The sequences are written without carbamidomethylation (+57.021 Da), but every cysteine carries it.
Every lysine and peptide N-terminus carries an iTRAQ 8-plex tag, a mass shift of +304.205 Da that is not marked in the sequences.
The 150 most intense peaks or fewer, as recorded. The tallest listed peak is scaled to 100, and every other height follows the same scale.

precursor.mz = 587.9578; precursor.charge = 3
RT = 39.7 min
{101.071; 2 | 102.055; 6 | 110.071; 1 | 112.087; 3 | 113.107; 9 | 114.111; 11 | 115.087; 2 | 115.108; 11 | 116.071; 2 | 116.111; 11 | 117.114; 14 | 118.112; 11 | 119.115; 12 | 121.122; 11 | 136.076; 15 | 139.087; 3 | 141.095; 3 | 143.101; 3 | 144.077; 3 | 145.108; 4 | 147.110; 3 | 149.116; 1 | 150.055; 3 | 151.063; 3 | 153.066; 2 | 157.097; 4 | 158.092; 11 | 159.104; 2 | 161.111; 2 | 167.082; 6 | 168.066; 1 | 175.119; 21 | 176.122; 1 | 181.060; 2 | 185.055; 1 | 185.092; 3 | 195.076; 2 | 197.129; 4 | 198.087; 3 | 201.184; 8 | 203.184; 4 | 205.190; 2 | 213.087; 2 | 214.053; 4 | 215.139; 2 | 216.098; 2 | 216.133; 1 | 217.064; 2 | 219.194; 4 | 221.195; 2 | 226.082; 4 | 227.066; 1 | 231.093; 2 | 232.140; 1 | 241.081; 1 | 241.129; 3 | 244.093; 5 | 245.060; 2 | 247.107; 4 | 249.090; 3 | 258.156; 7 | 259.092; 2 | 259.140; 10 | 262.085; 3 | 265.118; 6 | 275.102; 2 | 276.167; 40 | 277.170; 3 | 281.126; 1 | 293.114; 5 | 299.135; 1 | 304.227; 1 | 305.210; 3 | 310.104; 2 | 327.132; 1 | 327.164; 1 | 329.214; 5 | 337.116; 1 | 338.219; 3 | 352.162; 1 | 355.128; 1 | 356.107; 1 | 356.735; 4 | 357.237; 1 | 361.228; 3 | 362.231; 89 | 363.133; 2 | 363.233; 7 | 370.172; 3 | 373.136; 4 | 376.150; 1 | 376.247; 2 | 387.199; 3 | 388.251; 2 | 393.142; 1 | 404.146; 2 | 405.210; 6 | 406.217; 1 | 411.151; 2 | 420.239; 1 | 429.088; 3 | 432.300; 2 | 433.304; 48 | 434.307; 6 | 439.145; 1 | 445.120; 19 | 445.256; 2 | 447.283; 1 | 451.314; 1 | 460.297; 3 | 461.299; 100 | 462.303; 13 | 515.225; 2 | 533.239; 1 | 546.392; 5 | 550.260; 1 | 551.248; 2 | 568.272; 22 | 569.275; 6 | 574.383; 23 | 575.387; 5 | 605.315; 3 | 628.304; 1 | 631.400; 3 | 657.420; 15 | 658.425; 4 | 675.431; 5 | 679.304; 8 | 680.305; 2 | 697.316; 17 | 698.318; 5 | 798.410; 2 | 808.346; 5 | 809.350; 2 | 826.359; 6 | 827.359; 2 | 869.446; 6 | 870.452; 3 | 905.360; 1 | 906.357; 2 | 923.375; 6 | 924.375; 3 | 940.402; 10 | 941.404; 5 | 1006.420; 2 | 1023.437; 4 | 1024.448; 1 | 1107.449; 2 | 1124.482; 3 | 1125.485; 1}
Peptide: GVITM[+15.9949]NEEYETR [secure, 99%]
Monoisotopic mass: 1760.8558 Da
Precursor error: -2.4 ppm
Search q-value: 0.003
From protein: Phosphatidylglycerophosphatase and protein-tyrosine phosphatase 1 (Ptpmt1, P0C089)
Protein positions: 67-78
Measured neutral mass: 1760.852 Da
Residues whose order the peaks leave open: none
Fragment matches:
ion	m/z
y1	175.119
y2	276.167
y3	405.210
y4	568.272
y5	697.316
y6	826.359
y7	940.402
b1	362.231
b2	461.299
b3	574.383
b4	675.431
y1-17	158.092
y2-18	258.156
y2-17	259.140
y3-18	387.199
y4-18	550.260
y4-17	551.248
y5-18	679.304
y6-18	808.346
y7-17	923.375
y8-64	1023.437
y9-64	1124.482
b4-18	657.420
a2	433.304
a3	546.392
internal IT-18	197.129
internal ET-18	213.087
internal IT	215.139
internal NE-28	216.098
internal NE-18	226.082
internal ET	231.093
internal EE-18	241.081
internal NE	244.093
internal TM[+15.9949]	249.090
internal EE	259.092
internal M[+15.9949]N	262.085
internal EY-28	265.118
internal EY-18	275.102
internal EY	293.114
internal NEE-18	355.128
internal TM[+15.9949]N	363.133
internal NEE	373.136
immonium E	102.055
immonium R-17	112.087
immonium Y	136.076
cleaved tag	305.210
tag reporter	113.107
tag reporter	114.111
tag reporter	115.108
tag reporter	116.111
tag reporter	117.114
tag reporter	118.112
tag reporter	119.115
tag reporter	121.122
y1 13C	176.122
y2 13C	277.170
b1 13C	363.233
y3 13C	406.217
a2 13C	434.307
b2 13C	462.303
y4 13C	569.275
b3 13C	575.387
b4-18 13C	658.425
y5-18 13C	680.305
y5 13C	698.318
y6-18 13C	809.350
y6 13C	827.359
y7-17 13C	924.375
y7 13C	941.404
y8-64 13C	1024.448
y9-64 13C	1125.485

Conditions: The sample originates from Rattus rattus. Proteins digested, iTRAQ 8-plex labelled, pooled, fractionated by liquid chromatography (fractions each run separately), analysed by LC-MS/MS on LTQ Orbitrap Velos. Protease for the digest: trypsin. For these measurements the instrument was LTQ Orbitrap Velos and fragmentation was done by HCD.